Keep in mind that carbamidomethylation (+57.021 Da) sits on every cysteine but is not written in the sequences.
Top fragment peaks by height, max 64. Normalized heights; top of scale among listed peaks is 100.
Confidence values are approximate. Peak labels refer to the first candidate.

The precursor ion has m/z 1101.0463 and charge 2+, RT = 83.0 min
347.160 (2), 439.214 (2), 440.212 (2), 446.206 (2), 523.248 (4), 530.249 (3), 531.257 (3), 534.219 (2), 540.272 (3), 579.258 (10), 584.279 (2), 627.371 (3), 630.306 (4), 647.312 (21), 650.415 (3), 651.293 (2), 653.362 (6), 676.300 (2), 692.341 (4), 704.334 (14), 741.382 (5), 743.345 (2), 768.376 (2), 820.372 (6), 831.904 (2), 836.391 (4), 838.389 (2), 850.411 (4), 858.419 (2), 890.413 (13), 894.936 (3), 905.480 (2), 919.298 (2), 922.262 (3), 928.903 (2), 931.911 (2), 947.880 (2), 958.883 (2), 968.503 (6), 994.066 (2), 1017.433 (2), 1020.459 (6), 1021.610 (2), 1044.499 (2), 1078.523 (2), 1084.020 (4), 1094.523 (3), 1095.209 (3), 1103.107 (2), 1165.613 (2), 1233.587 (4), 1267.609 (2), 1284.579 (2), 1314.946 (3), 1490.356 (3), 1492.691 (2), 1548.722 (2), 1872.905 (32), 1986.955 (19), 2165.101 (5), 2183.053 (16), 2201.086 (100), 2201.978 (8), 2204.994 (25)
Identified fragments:
- y5, 647.312
- y6, 704.334
- y7, 890.413
- y10, 1233.587
- y13, 1548.722
- y16, 1872.905
- y17, 1986.955
- y18++, 1044.499
- b5, 540.272
- b6, 653.362
- b9, 968.503
- b5-NH3, 523.248
- b8-NH3, 838.389
- b11-NH3, 1165.613
- parent, 2201.086
- int. PNLD, 440.212
Top hit: ITNPNLDSLTLEWGPPYDR (secure, 99%)
Calculated monoisotopic mass: 2200.0800 Da; Error: -0.9 ppm; Share of listed intensity explained: 56%; Cleavages seen: 9 of 18; Measured neutral mass: 2200.078 Da

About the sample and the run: For digestion, trypsin was used. Instrument | timsTOF Pro.